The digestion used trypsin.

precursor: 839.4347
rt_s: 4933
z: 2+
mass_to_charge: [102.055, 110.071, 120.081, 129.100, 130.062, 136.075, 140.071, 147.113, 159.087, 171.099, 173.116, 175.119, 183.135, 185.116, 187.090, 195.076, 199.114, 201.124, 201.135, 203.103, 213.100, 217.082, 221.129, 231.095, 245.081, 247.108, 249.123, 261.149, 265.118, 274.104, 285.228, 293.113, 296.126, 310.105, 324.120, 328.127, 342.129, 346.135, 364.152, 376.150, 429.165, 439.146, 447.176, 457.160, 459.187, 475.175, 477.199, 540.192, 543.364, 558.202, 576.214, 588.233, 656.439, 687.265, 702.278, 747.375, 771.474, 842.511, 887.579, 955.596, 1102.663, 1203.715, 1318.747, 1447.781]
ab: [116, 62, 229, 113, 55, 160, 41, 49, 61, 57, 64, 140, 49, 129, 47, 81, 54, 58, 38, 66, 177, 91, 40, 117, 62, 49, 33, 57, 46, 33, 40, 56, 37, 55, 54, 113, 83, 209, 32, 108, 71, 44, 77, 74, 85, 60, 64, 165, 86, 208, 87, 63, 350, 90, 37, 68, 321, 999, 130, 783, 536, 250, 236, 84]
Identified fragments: a1 (102.055) | F immonium (120.081) | y1 (175.119) | a2 (203.103) | internal DT (217.082) | internal TF-CO (221.129) | b2 (231.095) | internal TF (249.123) | b3-H2O (342.129) | internal DTF (364.152) | a4 (447.176) | b4-H2O (457.160) | b4 (475.175) | y5 (543.364) | b5-H2O (558.202) | b5 (576.214) | y6 (656.439) | y7 (771.474) | y8 (842.511) | y9 (955.596) | y10 (1102.663) | y11 (1203.715) | y12 (1318.747) | y13 (1447.781)
Top hit: ETEDTFIADLVVGLR (near certain)
PTMs: none
Elemental formula: C74H120N18O26
Error: -4.3 ppm
Explained intensity: 63%
Bond coverage: 10 of 14
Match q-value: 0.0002
Termini: one end was not made by the enzyme